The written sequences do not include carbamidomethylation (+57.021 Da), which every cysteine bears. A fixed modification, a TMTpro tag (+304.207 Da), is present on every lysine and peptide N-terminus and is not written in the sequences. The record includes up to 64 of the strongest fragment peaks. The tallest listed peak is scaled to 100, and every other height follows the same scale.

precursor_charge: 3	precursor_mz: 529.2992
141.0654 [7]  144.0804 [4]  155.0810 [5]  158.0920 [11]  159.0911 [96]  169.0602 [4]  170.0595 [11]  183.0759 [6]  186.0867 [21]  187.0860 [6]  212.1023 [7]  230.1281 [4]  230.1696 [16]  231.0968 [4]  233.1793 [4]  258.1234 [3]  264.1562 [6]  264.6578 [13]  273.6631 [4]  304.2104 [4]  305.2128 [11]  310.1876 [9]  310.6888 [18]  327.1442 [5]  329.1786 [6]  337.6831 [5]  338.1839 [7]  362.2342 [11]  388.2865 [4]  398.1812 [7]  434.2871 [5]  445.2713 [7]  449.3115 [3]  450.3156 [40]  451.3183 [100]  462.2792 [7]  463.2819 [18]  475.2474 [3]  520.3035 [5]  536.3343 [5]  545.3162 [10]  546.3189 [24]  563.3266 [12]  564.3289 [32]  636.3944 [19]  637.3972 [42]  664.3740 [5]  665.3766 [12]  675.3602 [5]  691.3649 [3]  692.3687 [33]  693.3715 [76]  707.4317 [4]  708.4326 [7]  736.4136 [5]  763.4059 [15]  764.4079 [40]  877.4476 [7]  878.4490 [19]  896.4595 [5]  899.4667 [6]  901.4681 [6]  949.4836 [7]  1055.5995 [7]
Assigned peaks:
451.3183 y1 +K
637.3972 y2 +W
708.4326 y3 +A
362.2342 b1 +G
463.2819 b2 +T
564.3289 b3 +T
693.3715 b4 +E
764.4079 b5 +A
878.4490 b6 +N
949.4836 b7 +A
434.2871 y1-NH3
310.6888 y2-NH3²⁺
445.2713 b2-H2O
546.3189 b3-H2O
675.3602 b4-H2O
536.3343 a3
665.3766 a4
736.4136 a5
158.0920 AN-CO internal
186.0867 AN internal
230.1281 AW-CO internal
231.0968 TE internal
258.1234 AW internal
159.0911 Imm-W
305.2128 intact tag
Plausible peptides: {"GTTEANAWK": 0.99}
Mods: only the fixed ones
Calculated monoisotopic mass: 1584.8757 Da
Precursor mass error: +0.0 ppm
Matched intensity: 64%
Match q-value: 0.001
Species: Streptomyces avidinii
Peptide ends: one end was not made by the enzyme
Order not fixed by the main ion series: none

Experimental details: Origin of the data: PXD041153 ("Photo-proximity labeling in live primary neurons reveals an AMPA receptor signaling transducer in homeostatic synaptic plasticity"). organism=Rattus norvegicus. Conditions of this sample: material: primary neurons. Proteins were subjected to digestion with trypsin. Spectra from Orbitrap Exploris 480. Peaks come from MaxQuant's processed lists, in which most multiply charged fragments are given as 1+.